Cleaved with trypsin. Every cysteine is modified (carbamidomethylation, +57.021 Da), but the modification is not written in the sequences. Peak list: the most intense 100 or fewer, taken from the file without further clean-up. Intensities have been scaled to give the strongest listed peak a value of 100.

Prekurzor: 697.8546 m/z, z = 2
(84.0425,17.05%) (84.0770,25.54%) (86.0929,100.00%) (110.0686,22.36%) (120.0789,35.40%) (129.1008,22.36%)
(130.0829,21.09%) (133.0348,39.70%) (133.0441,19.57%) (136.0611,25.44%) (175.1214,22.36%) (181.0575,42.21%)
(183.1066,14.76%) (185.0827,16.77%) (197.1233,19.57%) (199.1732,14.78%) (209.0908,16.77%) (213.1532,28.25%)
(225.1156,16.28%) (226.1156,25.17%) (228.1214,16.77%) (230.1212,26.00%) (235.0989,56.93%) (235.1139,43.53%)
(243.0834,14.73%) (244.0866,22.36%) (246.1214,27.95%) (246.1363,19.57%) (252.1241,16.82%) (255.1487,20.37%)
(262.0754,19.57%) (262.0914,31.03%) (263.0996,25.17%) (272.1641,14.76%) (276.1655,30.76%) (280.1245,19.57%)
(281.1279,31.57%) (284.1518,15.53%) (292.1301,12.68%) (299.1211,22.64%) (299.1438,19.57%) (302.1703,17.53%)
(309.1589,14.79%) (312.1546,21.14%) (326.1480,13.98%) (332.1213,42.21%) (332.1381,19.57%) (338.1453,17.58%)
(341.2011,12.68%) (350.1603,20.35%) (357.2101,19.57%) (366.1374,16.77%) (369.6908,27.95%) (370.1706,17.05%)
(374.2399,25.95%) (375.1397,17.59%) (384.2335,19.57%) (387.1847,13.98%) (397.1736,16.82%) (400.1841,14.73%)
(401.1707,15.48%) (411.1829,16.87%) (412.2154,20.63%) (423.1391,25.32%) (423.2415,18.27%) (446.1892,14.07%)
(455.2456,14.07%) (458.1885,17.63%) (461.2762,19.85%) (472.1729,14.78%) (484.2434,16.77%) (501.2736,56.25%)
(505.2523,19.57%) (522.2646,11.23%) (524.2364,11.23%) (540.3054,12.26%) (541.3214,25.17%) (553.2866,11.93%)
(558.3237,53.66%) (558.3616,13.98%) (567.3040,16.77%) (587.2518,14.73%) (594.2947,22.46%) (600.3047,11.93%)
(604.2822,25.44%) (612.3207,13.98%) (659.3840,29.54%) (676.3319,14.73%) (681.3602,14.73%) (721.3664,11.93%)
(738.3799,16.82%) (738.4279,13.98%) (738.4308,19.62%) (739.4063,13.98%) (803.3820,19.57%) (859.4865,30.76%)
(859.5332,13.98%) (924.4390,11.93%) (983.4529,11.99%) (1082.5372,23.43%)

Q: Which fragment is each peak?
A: 120.0789 (Imm-F); 129.1008 (y1-H2O); 130.0829 (y1-NH3); 133.0441 (Imm-C(cam)); 235.1139 (a2); 263.0996 (b2); 357.2101 (y3-NH3); 374.2399 (y3); 423.1391 (b3); 461.2762 (y4); 540.3054 (y5-H2O); 558.3237 (y5); 659.3840 (y6); 859.4865 (y8)

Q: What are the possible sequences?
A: DFCISITPSNLK, probability 99%

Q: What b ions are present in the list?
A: b2 and b3.

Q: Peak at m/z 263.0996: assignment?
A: Ion b2 is the peak at m/z 263.0996: the first 2 residues (DF), charge 1+.